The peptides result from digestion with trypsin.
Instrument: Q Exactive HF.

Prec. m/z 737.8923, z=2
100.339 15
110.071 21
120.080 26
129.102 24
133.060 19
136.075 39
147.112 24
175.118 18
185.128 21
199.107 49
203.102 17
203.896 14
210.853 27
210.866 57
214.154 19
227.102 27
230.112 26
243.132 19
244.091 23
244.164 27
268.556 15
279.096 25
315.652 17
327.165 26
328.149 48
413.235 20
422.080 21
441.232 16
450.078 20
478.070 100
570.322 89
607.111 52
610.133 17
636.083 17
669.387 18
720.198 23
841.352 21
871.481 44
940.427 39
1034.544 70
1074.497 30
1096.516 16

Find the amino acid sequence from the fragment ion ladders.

A neutral mass of 1473.770 Da follows from the precursor at m/z 737.8923 with charge 2+.

y ions: C-terminus first, starting mass water plus a proton (19.018):
y1 147.112: +128.094 = K
y2 244.164: +97.052 = P
y? 570.322: +326.158 = residues not identified by this step
y? 669.387: +99.065 = V
y? 871.481: +202.094 = maybe A + M, or T + T; order not shown
y? 1034.544: +163.063 = Y
Delta mass, final y ion to intact peptide (MH+): 440.23 = residues not identified by this step

From the N-terminus, the b series, with one proton (1.007) as its origin:
b2 199.107: +198.100 = maybe P + T; order not shown
b3 328.149: +129.042 = E
b4 441.232: +113.083 = L/I

So far the sequence reads <198.100>ELY<202.094>V<326.158>PK, with masses in place of the unread parts. L is written for L/I.

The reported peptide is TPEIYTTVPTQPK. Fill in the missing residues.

198.100: TP, 198.100 by calculation
202.094: TT, 202.095 by calculation
326.158: PTQ, 326.159 by calculation
Its calculated mass is 1473.772 Da, and the precursor gives 1473.770.

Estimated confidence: 99%
Annotated peaks: [(129.102, "y1-H2O"), (136.075, "imm(Y)"), (147.112, "y1"), (199.107, "b2"), (244.164, "y2"), (327.165, "internal PTQ"), (328.149, "b3"), (413.235, "a4"), (441.232, "b4"), (570.322, "y5"), (669.387, "y6"), (871.481, "y8"), (1034.544, "y9")]